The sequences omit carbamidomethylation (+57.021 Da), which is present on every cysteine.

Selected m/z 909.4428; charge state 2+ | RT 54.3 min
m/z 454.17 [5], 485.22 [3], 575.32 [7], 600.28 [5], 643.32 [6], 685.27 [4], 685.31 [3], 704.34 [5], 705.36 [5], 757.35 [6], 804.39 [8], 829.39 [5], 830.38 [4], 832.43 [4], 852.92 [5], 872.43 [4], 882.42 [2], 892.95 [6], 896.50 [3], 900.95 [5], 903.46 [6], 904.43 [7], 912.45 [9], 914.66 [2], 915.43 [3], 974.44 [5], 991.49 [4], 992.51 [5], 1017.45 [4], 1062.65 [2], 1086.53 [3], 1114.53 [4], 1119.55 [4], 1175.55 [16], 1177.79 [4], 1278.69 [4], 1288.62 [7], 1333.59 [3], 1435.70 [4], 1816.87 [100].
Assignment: NPGGGFLGGASAQEESLAR (very likely)
Mods: none | Elemental formula: C76H120N24O28 | Monoisotopic mass: 1816.8704 Da | Error: +0.4 ppm | Intensity explained: 22% | Bond coverage: 7 of 18 | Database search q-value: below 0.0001 | Taxon: Flavobacterium johnsoniae | Observed mass: 1816.871 Da | Order taken from the database: N1-G5, F6-L7, A10-S11, E15-R19
Peak annotations:
m/z 454.17 [5] unknown, 485.22 [3] unknown, 575.32 [7] y5, 600.28 [5] unknown, 643.32 [6] b7, 685.27 [4] unknown, 685.31 [3] unknown, 704.34 [5] unknown, 705.36 [5] unknown, 757.35 [6] b9, 804.39 [8] unknown, 829.39 [5] unknown, 830.38 [4] unknown, 832.43 [4] y7, 852.92 [5] unknown, 872.43 [4] unknown, 882.42 [2] unknown, 892.95 [6] unknown, 896.50 [3] unknown, 900.95 [5] precursor-17^2, 903.46 [6] y8, 904.43 [7] unknown, 912.45 [9] unknown, 914.66 [2] unknown, 915.43 [3] b11, 974.44 [5] unknown, 991.49 [4] unknown, 992.51 [5] unknown, 1017.45 [4] unknown, 1062.65 [2] unknown, 1086.53 [3] a13, 1114.53 [4] b13, 1119.55 [4] unknown, 1175.55 [16] y12, 1177.79 [4] unknown, 1278.69 [4] unknown, 1288.62 [7] unknown, 1333.59 [3] unknown, 1435.70 [4] y14, 1816.87 [100] unknown.

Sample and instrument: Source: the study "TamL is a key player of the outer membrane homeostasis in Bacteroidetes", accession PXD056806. Sample origin: Flavobacterium johnsoniae. Sample details: medium: CYE medium. Enzyme used for proteolysis: trypsin. Instrument used: timsTOF Pro.